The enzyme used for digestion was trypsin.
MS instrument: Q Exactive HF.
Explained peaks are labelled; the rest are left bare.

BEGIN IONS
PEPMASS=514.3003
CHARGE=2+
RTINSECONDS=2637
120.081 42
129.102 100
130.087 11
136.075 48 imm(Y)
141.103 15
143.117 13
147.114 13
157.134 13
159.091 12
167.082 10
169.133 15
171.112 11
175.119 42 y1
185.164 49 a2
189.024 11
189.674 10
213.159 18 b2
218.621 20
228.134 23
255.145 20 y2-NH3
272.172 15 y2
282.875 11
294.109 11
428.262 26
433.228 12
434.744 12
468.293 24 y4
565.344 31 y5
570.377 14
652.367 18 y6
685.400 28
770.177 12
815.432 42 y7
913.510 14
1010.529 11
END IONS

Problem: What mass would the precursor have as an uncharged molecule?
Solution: 1026.586 Da; that is (m/z − 1.00728) times 2.

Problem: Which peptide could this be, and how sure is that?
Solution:
- IVYSPPVPR - 0.99

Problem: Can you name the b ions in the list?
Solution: b2.